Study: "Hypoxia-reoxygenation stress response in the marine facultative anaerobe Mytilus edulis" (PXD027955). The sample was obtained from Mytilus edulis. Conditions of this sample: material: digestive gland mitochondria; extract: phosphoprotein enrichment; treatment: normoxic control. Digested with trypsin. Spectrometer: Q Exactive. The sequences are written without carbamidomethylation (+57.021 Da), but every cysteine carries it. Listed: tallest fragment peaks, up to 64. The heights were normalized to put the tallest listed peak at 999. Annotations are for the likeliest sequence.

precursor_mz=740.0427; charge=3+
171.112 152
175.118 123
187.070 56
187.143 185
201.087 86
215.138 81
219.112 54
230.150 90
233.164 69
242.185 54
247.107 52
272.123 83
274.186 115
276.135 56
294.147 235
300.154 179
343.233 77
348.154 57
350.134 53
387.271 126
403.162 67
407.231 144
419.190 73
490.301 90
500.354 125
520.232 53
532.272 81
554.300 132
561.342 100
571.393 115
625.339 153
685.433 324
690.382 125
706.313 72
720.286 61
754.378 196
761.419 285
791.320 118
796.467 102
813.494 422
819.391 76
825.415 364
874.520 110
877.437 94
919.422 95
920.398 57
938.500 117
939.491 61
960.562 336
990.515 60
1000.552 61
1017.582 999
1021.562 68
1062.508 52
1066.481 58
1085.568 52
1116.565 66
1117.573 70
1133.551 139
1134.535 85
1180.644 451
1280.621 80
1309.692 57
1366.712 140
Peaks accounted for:
* 294.147 = y2
* 407.231 = y3
* 554.300 = y4
* 625.339 = y5
* 754.378 = y6
* 825.415 = y7
* 938.500 = y8
* 1085.568 = y9
* 215.138 = b2
* 343.233 = b3
* 1062.508 = b10
* 1133.551 = b11
* 1280.621 = b12
* 230.150 = y2-CH4SO
* 276.135 = y2-H2O
* 490.301 = y4-CH4SO
* 561.342 = y5-CH4SO
* 690.382 = y6-CH4SO
* 761.419 = y7-CH4SO
* 1021.562 = y9-CH4SO
* 187.143 = a2
* 272.123 = internal-AEA
* 348.154 = internal-EAF
* 403.162 = internal-PGTM(ox)
* 419.190 = internal-AEAF
ID: TLKPGTM(ox)STEAFLAEAFIM(ox)K (prob. 99%)
Modified residues: oxidation on M7 and oxidation on M19
Error: +0.1 ppm
Matched intensity: 36%
Residues whose order the peaks leave open: T1-L2, P4-E10, M19-K20
Probable co-eluting peptide: LGEYGFQNALIVR, 2+, precursor 740.40. Ions: b2 171.112, y1 175.118, y2 274.186, b3 300.154, y3 387.271, y4 500.354, y5 571.393, y6 685.433, y7 813.494, y8 960.562, y9 1017.582, y10 1180.644, y11 1309.692, y12 1366.712